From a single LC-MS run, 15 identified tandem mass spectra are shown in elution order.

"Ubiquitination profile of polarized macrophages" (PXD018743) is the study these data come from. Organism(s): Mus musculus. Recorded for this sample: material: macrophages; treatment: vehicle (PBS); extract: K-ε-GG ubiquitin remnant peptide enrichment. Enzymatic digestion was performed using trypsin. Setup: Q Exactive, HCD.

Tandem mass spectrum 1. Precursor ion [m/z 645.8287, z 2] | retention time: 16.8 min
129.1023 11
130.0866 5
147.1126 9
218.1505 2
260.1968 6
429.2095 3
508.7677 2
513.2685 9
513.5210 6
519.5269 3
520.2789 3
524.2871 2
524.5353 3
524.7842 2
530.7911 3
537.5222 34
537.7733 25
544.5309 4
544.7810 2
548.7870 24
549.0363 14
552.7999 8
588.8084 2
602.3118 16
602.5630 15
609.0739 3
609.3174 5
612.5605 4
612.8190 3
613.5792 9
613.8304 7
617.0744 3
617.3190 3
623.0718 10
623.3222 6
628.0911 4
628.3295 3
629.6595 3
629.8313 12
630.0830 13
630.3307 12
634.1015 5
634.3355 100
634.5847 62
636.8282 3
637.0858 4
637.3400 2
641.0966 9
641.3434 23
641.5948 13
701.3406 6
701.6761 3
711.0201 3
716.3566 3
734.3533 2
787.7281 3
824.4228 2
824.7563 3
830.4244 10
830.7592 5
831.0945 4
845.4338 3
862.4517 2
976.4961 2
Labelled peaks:
mz,ion
147.1126,y1+
260.1968,y2+
734.3533,y6+
862.4517,y7+
552.7999,y8++
617.3190,y9++
429.2095,b3+
129.1023,y1-H2O+
130.0866,y1-NH3+
636.8282,p-H2O++
Sequence: GEK(gg)KEESELK
Conf.: 85%
Other candidates: none in contention

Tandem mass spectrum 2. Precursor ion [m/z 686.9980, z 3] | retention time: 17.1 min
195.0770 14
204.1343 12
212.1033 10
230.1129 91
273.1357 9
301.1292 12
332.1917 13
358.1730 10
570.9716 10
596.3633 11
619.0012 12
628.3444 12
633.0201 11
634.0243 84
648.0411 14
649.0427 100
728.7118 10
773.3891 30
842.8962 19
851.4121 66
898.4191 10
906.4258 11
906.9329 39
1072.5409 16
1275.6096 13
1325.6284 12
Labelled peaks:
mz,ion
204.1343,y2+
332.1917,y3+
773.3891,y7+
1275.6096,y12+
851.4121,y15++
230.1129,b2+
358.1730,b3+
842.8962,y15-NH3++
906.4258,y16-H2O++
906.9329,y16-NH3++
212.1033,b2-H2O+
Sequence: TQQPSK(gg)GSTEQANQQQGK
Conf.: 90%
Other candidates: none in contention

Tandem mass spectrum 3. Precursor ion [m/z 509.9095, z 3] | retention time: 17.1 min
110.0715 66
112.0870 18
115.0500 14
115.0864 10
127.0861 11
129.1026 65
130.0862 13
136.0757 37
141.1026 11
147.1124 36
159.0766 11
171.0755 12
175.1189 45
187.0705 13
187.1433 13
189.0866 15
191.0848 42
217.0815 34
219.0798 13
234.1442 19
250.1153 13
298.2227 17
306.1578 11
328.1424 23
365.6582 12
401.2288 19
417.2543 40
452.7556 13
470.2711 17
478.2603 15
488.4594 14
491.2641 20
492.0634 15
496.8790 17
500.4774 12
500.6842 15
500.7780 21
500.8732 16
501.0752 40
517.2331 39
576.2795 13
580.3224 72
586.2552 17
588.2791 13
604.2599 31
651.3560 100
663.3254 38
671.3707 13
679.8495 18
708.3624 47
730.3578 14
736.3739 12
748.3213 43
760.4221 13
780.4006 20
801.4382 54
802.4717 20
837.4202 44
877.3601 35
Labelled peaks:
mz,ion
175.1189,y1+
417.2543,y2+
580.3224,y3+
651.3560,y4+
780.4006,y5+
837.4202,y6+
517.2331,b5+
604.2599,b6+
748.3213,b8+
877.3601,b9+
576.2795,y10-H2O++
250.1153,b5-H2O++
586.2552,b6-H2O+
365.6582,b8-H2O++
112.0870,imm R-NH3
136.0757,imm Y
Sequence: RSDTGSSGEAYK(gg)R
Conf.: 99%
Other candidates: none in contention

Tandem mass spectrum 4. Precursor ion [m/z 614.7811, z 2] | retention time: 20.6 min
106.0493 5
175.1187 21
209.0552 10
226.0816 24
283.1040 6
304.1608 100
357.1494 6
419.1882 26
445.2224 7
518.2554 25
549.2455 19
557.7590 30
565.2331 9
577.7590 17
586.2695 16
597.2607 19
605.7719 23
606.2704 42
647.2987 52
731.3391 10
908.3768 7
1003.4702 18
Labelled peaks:
mz,ion
175.1187,y1+
304.1608,y2+
419.1882,y3+
518.2554,y4+
647.2987,y5+
445.2224,y6++
1003.4702,y8+
226.0816,b2+
283.1040,b3+
209.0552,b2-NH3+
565.2331,b5-NH3+
908.3768,b8-NH3+
605.7719,p-H2O++
606.2704,p-NH3++
Sequence: (pyro)-QNGGK(gg)EVDER
Conf.: 99%
Other candidates: none in contention

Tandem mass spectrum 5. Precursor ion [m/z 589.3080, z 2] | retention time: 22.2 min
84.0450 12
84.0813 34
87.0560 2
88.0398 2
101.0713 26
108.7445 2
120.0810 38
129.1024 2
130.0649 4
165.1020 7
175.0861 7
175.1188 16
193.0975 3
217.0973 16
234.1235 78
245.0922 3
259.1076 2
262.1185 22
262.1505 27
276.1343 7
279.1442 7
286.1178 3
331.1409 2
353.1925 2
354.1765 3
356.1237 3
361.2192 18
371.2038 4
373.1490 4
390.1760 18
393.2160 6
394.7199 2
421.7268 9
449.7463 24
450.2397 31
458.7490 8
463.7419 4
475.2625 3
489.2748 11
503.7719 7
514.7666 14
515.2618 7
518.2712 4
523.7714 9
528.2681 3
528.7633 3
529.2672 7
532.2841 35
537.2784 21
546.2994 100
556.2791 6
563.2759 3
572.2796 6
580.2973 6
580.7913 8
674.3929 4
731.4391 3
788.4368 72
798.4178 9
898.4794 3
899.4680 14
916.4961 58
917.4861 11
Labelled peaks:
mz,ion
175.1188,y1+
262.1505,y2+
361.2192,y3+
489.2748,y4+
546.2994,y5+
788.4368,y6+
394.7199,y6++
916.4961,y7+
458.7490,y7++
532.2841,y8++
262.1185,b2+
390.1760,b3+
529.2672,y5-NH3+
898.4794,y7-H2O+
899.4680,y7-NH3+
449.7463,y7-H2O++
450.2397,y7-NH3++
523.7714,y8-NH3++
245.0922,b2-NH3+
373.1490,b3-NH3+
87.0560,a1+
234.1235,a2+
580.2973,p-H2O++
580.7913,p-NH3++
276.1343,internal FQ
371.2038,internal QK(gg)
518.2712,internal FQK(gg)
556.2791,internal QK(gg)GQ
84.0450,imm Q-NH3
101.0713,imm Q
120.0810,imm F
Sequence: NFQK(gg)GQVSR
Conf.: 99%
Other candidates: none in contention

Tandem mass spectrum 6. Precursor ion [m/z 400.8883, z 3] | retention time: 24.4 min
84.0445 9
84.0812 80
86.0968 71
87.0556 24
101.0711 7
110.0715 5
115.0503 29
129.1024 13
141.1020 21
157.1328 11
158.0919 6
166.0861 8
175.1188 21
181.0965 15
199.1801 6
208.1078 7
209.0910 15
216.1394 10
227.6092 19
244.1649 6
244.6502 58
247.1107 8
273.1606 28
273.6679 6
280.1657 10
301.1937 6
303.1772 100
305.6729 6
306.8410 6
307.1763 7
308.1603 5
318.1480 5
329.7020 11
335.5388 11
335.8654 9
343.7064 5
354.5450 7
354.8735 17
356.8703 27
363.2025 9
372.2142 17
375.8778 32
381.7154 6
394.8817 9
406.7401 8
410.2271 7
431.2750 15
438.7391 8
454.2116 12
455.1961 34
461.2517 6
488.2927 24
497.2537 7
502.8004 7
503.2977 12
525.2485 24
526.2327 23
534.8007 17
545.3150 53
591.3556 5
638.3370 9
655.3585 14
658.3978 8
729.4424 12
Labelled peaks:
mz,ion
175.1188,y1+
303.1772,y3+
545.3150,y4+
273.1606,y4++
658.3978,y5+
329.7020,y5++
729.4424,y6+
438.7391,y7++
158.0919,y1-NH3+
406.7401,y7-CH4SO++
208.1078,b2-H2O+
209.0910,b2-NH3+
307.1763,b3-H2O+
308.1603,b3-NH3+
454.2116,b4-H2O+
455.1961,b4-NH3+
525.2485,b5-H2O+
526.2327,b5-NH3+
638.3370,b6-H2O+
101.0711,a1+
394.8817,p-H2O+++
247.1107,internal VM(ox)
318.1480,internal VM(ox)A
84.0445,imm Q-NH3
86.0968,imm L/I
Sequence: QPVM(ox)AIK(gg)GAR
Conf.: 99%
Other candidates: none in contention

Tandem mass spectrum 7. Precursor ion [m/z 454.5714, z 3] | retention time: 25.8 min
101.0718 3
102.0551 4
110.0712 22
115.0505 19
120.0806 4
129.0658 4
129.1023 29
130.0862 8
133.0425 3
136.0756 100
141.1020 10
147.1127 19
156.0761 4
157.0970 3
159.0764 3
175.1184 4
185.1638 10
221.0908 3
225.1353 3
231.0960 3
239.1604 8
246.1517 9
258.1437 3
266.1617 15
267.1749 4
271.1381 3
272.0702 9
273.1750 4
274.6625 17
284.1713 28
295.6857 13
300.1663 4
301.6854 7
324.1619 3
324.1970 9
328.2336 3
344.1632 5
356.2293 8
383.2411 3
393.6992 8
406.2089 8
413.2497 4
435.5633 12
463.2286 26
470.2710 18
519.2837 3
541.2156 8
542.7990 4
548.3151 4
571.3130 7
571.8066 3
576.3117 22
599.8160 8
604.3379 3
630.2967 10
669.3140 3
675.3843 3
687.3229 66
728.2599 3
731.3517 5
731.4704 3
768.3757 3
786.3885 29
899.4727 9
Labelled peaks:
mz,ion
147.1127,y1+
284.1713,y2+
383.2411,y3+
470.2710,y4+
630.2967,y5+
687.3229,y6+
344.1632,y6++
786.3885,y7+
393.6992,y7++
899.4727,y8+
571.3130,y9++
599.8160,y10++
221.0908,b2+
463.2286,b3+
576.3117,b4+
675.3843,b5+
129.1023,y1-H2O+
130.0862,y1-NH3+
266.1617,y2-H2O+
669.3140,y6-H2O+
768.3757,y7-H2O+
548.3151,a4+
157.0970,internal VG
300.1663,internal GK(gg)
328.2336,internal K(gg)I-CO
356.2293,internal K(gg)I
413.2497,internal GK(gg)I
110.0712,imm H
133.0425,imm C(cam)
136.0756,imm Y
Sequence: YGK(gg)IVGC(cam)SVHK
Conf.: 99%
Other candidates: none in contention

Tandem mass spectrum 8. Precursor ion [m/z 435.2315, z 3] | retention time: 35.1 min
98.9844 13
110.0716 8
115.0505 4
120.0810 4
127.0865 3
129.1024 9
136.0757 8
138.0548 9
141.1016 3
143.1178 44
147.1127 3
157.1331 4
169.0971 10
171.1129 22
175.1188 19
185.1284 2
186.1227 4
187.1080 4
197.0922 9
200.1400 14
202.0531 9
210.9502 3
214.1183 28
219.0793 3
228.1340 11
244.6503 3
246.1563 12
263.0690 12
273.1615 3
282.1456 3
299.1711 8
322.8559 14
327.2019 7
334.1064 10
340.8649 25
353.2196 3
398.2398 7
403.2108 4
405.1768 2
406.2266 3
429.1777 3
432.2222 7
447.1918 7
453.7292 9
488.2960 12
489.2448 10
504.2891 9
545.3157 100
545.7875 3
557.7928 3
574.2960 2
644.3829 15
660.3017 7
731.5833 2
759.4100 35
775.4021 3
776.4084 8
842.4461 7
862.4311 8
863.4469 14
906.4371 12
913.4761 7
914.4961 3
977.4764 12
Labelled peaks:
mz,ion
175.1188,y1+
246.1563,y2+
488.2960,y3+
244.6503,y3++
545.3157,y4+
273.1615,y4++
644.3829,y5+
759.4100,y6+
906.4371,y7+
453.7292,y7++
977.4764,y8+
489.2448,y8++
545.7875,y9++
214.1183,b2+
327.2019,b3+
398.2398,b4+
660.3017,b6+
842.4461,y7-CH4SO+
197.0922,b2-NH3+
186.1227,a2+
157.1331,internal LA-CO
185.1284,internal LA
200.1400,internal NL-CO
219.0793,internal AM(ox)
228.1340,internal NL
263.0690,internal M(ox)D
299.1711,internal NLA
334.1064,internal AM(ox)D
447.1918,internal LAM(ox)D
Sequence: VNLAM(ox)DVGK(gg)AR
Conf.: 99%
Other candidates: none in contention

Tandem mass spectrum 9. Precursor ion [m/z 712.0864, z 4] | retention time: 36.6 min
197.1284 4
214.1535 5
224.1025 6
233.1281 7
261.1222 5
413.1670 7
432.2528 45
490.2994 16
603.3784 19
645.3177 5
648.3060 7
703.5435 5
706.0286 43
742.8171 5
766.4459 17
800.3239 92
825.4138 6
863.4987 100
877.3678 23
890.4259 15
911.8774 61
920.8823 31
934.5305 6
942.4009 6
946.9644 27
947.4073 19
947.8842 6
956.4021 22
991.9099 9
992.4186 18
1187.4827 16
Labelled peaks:
mz,ion
490.2994,y3+
603.3784,y4+
766.4459,y5+
863.4987,y6+
432.2528,y6++
934.5305,y7+
1187.4827,b9+
742.8171,b12++
800.3239,b13++
877.3678,b15++
920.8823,b16++
956.4021,b17++
991.9099,b18++
911.8774,b16-H2O++
947.4073,b17-H2O++
947.8842,b17-NH3++
233.1281,internal PY-CO
261.1222,internal PY
413.1670,internal PEAD
992.4186,b18++ isotope
Sequence: YC(cam)RPESQEHPEADPGSAAPYLK(gg)TK
Conf.: 90%
Other candidates: none in contention

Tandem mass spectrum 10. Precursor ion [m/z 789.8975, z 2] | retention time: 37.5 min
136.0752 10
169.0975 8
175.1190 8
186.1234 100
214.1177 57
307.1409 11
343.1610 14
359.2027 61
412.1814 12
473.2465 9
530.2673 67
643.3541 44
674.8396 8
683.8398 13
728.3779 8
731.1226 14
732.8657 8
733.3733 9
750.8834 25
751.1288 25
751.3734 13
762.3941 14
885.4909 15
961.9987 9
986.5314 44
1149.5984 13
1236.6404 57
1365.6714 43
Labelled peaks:
mz,ion
175.1190,y1+
359.2027,y3+
473.2465,y4+
530.2673,y5+
643.3541,y6+
885.4909,y7+
986.5314,y8+
1149.5984,y9+
1236.6404,y10+
1365.6714,y11+
732.8657,y12++
214.1177,b2+
343.1610,b3+
412.1814,b4-H2O+
186.1234,a2+
136.0752,imm Y
733.3733,y12++ isotope
Sequence: NVESYTK(gg)LGNPSR
Conf.: 99%
Other candidates: none in contention

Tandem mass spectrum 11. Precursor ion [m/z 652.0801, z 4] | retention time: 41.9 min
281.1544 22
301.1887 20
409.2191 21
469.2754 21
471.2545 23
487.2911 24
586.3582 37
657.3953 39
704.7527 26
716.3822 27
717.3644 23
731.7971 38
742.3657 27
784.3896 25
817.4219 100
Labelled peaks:
mz,ion
301.1887,y3+
487.2911,y5+
586.3582,y6+
657.3953,y7+
817.4219,y8+
409.2191,y8++
716.3822,b7+
469.2754,y5-H2O+
Sequence: AHAHSLVGK(gg)QC(cam)SELGVC(cam)AVSVGPK
Conf.: 90%
Other candidates: none in contention

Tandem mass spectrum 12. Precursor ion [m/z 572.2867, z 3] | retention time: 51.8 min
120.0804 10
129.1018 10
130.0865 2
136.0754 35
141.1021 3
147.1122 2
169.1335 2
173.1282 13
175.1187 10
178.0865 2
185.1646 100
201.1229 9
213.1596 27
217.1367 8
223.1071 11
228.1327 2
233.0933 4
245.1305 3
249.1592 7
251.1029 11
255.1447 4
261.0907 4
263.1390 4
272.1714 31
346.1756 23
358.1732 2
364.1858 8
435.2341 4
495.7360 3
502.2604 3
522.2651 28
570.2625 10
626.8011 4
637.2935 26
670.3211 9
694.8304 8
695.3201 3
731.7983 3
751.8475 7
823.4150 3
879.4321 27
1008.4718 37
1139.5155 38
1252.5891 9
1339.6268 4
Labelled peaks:
mz,ion
175.1187,y1+
272.1714,y2+
435.2341,y3+
522.2651,y4+
637.2935,y5+
879.4321,y6+
1008.4718,y7+
1139.5155,y8+
570.2625,y8++
1252.5891,y9+
626.8011,y9++
1339.6268,y10+
670.3211,y10++
751.8475,y11++
213.1596,b2+
255.1447,y2-NH3+
495.7360,y7-H2O++
185.1646,a2+
173.1282,internal SL-CO
201.1229,internal SL
217.1367,internal LM-CO
223.1071,internal YS-CO
233.0933,internal ME-CO
245.1305,internal LM
251.1029,internal YS
261.0907,internal ME
346.1756,internal IYS-H2O
358.1732,internal K(gg)D
364.1858,internal IYS
136.0754,imm Y
Sequence: VIYSLMEK(gg)DSYPR
Conf.: 99%
Other candidates: none in contention

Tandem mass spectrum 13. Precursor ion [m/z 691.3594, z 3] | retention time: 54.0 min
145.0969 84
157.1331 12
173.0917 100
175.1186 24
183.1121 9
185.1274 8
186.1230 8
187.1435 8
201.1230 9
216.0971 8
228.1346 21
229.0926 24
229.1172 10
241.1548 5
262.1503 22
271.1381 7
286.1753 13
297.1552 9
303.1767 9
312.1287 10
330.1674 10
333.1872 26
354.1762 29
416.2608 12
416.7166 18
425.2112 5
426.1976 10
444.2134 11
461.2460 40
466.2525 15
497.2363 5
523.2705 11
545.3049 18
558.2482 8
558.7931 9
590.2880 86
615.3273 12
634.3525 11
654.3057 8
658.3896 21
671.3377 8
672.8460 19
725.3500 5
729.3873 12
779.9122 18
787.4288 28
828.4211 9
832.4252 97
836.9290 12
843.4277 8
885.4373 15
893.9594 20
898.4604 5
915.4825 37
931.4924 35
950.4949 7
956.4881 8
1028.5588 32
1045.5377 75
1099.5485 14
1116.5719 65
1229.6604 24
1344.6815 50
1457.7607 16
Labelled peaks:
mz,ion
175.1186,y1+
262.1503,y2+
333.1872,y3+
461.2460,y4+
590.2880,y5+
832.4252,y6+
416.7166,y6++
931.4924,y7+
466.2525,y7++
1045.5377,y8+
523.2705,y8++
1116.5719,y9+
558.7931,y9++
1229.6604,y10+
615.3273,y10++
1344.6815,y11+
672.8460,y11++
1457.7607,y12+
729.3873,y12++
779.9122,y13++
836.9290,y14++
893.9594,y15++
950.4949,y16++
173.0917,b2+
286.1753,b3+
1099.5485,y9-NH3+
828.4211,y14-NH3++
885.4373,y15-NH3++
497.2363,b5-NH3+
145.0969,a2+
157.1331,internal AL-CO
185.1274,internal AL
201.1230,internal LD-CO
216.0971,internal NT
228.1346,internal LN
229.0926,internal NN
229.1172,internal LD
330.1674,internal TLD
Sequence: TALNNTLDLANVK(gg)EQASR
Conf.: 99%
Other candidates: none in contention

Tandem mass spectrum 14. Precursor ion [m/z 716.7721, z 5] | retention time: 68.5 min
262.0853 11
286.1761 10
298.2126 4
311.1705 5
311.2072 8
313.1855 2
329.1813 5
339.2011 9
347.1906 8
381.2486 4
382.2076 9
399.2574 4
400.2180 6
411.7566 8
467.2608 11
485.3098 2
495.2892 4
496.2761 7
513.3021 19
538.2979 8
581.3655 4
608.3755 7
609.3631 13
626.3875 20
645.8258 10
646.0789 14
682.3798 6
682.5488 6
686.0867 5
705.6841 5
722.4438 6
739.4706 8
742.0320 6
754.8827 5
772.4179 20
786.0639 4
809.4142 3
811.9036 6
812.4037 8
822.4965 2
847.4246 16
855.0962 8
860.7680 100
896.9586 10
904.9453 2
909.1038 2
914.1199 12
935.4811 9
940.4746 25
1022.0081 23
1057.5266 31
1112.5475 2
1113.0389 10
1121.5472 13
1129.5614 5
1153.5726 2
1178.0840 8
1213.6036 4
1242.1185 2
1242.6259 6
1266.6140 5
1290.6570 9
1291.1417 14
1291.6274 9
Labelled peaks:
mz,ion
347.1906,y3+
772.4179,y7+
935.4811,y8+
1129.5614,y10+
1266.6140,y11+
754.8827,y12++
811.9036,y13++
847.4246,y14++
896.9586,y15++
940.4746,y16++
1022.0081,y17++
1057.5266,y18++
1121.5472,y19++
1178.0840,y20++
1213.6036,y21++
809.4142,y21+++
1242.1185,y22++
1290.6570,y23++
860.7680,y23+++
914.1199,y24+++
329.1813,b3+
400.2180,b4+
513.3021,b5+
626.3875,b6+
739.4706,b7+
1112.5475,y10-NH3+
1113.0389,y19-NH3++
311.1705,b3-H2O+
382.2076,b4-H2O+
495.2892,b5-H2O+
496.2761,b5-NH3+
608.3755,b6-H2O+
609.3631,b6-NH3+
722.4438,b7-NH3+
822.4965,b8-H2O+
485.3098,a5+
262.0853,internal TC(cam)
286.1761,internal LTA
298.2126,internal ALL
313.1855,internal ALQ
339.2011,internal PGAL
399.2574,internal LTAL
467.2608,internal PGALQ
538.2979,internal PGALQA
812.4037,y13++ isotope
1242.6259,y22++ isotope
Sequence: NLTALLLTC(cam)PGALQAYSVANK(gg)HGHYPNTIAEK
Conf.: 99%
Other candidates: none in contention

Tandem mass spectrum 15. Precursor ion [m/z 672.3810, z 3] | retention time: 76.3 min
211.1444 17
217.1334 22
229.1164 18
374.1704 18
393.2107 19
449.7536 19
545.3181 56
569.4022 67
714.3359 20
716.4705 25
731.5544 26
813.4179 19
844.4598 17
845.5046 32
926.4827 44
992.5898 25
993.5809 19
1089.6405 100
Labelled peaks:
mz,ion
569.4022,y5+
716.4705,y6+
845.5046,y7+
992.5898,y8+
1089.6405,y9+
545.3181,y9++
211.1444,b2+
926.4827,b8+
229.1164,internal EV
374.1704,internal PFE
Sequence: IPSGK(gg)TEVPFEFPLLVK
Conf.: 90%
Other candidates: none in contention